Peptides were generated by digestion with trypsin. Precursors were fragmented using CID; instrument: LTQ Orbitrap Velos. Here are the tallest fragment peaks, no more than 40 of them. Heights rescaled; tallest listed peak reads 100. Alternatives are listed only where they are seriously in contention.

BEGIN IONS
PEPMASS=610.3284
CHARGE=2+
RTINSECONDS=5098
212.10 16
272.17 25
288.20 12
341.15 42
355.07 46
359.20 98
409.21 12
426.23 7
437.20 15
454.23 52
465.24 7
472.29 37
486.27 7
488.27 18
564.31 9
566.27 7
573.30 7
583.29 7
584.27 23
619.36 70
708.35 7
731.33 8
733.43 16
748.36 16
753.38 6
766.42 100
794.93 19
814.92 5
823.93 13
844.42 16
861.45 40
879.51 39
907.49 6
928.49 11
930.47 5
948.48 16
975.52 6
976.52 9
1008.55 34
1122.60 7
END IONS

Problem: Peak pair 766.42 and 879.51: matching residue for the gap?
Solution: The gap amounts to 113.09; the matching residue is leucine or isoleucine (L/I) at residue mass 113.08.

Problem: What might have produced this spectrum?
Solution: PNELFFLSPR [confident, 98%]

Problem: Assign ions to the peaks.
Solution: b2 = 212.10 | y2 = 272.17 | b3 = 341.15 | y3 = 359.20 | a4 = 426.23 | b4-NH3 = 437.20 | b4 = 454.23 | y4 = 472.29 | b5-H2O = 583.29 | b5-NH3 = 584.27 | y5 = 619.36 | b6-NH3 = 731.33 | b6 = 748.36 | y6 = 766.42 | b7-NH3 = 844.42 | b7 = 861.45 | y7 = 879.51 | b8-H2O = 930.47 | b8 = 948.48 | y8 = 1008.55 | y9 = 1122.60